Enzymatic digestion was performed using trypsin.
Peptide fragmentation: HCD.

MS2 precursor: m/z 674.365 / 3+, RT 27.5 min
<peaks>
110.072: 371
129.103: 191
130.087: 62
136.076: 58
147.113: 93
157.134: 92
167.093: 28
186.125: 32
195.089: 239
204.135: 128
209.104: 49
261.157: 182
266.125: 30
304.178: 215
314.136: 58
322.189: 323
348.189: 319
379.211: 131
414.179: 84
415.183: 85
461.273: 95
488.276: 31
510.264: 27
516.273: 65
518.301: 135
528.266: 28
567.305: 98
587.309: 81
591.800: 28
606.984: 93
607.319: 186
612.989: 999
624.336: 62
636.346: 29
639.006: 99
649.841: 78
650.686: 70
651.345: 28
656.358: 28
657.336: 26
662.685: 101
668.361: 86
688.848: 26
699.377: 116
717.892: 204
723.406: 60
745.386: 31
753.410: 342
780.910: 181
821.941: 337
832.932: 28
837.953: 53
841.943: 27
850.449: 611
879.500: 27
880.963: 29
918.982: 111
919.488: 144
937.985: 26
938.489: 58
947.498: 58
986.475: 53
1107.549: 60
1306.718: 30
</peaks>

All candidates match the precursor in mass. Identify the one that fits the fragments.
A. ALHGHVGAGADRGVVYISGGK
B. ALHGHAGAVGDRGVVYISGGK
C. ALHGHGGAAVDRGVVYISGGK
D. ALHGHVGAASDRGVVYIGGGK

B.

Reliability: 99%
Annotation: imm(H) (110.072) | y1-H2O (129.103) | y1-NH3 (130.087) | imm(Y) (136.076) | y1 (147.113) | a2 (157.134) | internal HG-CO (167.093) | y2-H2O (186.125) | internal HG (195.089) | y2 (204.135) | internal HA (209.104) | y3 (261.157) | internal GHA (266.125) | b3-H2O (304.178) | b3 (322.189) | y4 (348.189) | b4 (379.211) | y5 (461.273) | a5 (488.276) | b5 (516.273) | y10^2+ (518.301) | y11-NH3^2+ (567.305) | b6 (587.309) | b13-NH3^2+ (591.800) | y19^3+ (612.989) | y6 (624.336) | b14^2+ (649.841) | y20^3+ (650.686) | parent-H2O^3+ (668.361) | b15^2+ (699.377) | y15^2+ (717.892) | y7 (723.406) | y16^2+ (753.410) | b16^2+ (780.910) | y17^2+ (821.941) | y18-NH3^2+ (841.943) | y18^2+ (850.449) | y9 (879.500) | b18^2+ (880.963) | y19^2+ (918.982) | y19^2+ isotope (919.488) | b20^2+ (937.985) | b11 (986.475) | y13 (1306.718)